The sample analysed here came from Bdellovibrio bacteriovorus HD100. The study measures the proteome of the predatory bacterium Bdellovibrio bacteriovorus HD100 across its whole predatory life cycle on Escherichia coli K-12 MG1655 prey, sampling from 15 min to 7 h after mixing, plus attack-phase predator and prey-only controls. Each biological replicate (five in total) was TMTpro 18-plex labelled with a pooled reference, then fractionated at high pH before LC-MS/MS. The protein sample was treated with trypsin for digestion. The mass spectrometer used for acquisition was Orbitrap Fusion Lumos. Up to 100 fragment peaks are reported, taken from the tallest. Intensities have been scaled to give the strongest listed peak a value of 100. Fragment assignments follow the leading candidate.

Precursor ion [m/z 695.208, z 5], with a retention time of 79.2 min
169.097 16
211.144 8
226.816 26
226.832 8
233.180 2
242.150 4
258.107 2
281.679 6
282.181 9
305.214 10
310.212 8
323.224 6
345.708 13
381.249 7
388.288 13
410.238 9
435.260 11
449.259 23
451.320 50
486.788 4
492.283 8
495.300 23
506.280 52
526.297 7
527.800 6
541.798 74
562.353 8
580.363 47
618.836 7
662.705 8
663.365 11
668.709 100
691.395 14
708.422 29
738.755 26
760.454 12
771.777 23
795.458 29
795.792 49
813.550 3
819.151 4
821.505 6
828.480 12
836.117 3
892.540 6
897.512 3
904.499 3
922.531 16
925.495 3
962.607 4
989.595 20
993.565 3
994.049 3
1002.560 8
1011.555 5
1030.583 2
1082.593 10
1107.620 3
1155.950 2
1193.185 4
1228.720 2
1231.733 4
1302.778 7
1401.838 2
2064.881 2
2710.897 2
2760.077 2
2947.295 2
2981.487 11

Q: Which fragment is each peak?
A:
451.320,y1 +K(+304.21)
580.363,y2 +E
708.422,y3 +Q
821.505,y4 +L
892.540,y5 +A
989.595,y6 +P
495.300,y6(2+)
760.454,b4
897.512,b5 +H
449.259,b5(2+)
1011.555,b6 +N
506.280,b6(2+)
1082.593,b7 +A
541.798,b7(2+)
618.836,b9(2+) +PG
1002.560,b13(2+)
668.709,b13(3+)
1107.620,b15(2+) +PL
738.755,b15(3+)
771.777,b16(3+) +V
795.458,b17(3+) +A
828.480,b18(3+) +V
562.353,y2-18
281.679,y2-18(2+)
691.395,y3-17
345.708,y3-18(2+)
486.788,y6-17(2+)
994.049,b13-17(2+)
169.097,internal AP
211.144,internal PL
242.150,internal IQ
258.107,internal QE
282.181,internal PAL
310.212,internal PLV
381.249,internal PLVA
410.238,internal PALQ
922.531,internal PGSTFK(+304.21)
305.214,tag ion
795.792,b17(3+) M+1

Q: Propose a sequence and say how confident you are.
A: (+304.21)-VIQDHNAPGSTFK(+304.21)PLVAVPALQEK(+304.21) (99%)

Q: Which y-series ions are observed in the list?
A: y1, y2, y3, y4, y5 and y6.

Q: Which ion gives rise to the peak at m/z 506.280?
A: m/z 506.280 is due to b6(2+), that is, the first 6 residues (VIQDHN), charge 2+.